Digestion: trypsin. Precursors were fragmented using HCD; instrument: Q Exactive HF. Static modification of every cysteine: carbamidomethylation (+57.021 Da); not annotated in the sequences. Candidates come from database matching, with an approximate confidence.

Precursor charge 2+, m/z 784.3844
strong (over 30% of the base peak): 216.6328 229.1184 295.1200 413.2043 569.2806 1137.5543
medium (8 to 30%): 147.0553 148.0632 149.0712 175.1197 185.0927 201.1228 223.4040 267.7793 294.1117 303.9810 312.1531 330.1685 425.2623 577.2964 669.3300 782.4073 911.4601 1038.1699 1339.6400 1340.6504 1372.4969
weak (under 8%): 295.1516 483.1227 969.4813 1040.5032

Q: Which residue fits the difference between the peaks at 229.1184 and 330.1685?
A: The gap equals 101.0501 and corresponds to threonine (T), which has a residue mass of 101.0477.

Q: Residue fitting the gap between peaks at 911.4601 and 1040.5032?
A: The gap comes to 129.0431. The residue that fits is glutamate (E), residue mass 129.0426.

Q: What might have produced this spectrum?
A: VETTPEEIEDLHR [near certain, 99%]

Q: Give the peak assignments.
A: 175.1197 (y1); 201.1228 (a2); 229.1184 (b2); 295.1516 (y2-NH3); 312.1531 (b3-H2O); 330.1685 (b3); 413.2043 (b4-H2O); 425.2623 (y3); 569.2806 (y9++); 669.3300 (y5); 782.4073 (y6); 911.4601 (y7); 1040.5032 (y8); 1137.5543 (y9); 1339.6400 (y11); 1340.6504 (y11 iso1)

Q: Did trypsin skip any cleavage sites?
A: Count: 0.

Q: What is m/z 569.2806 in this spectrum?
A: The peak at m/z 569.2806 comes from y9++, that is, the last 9 residues (PEEIEDLHR), charge 2+.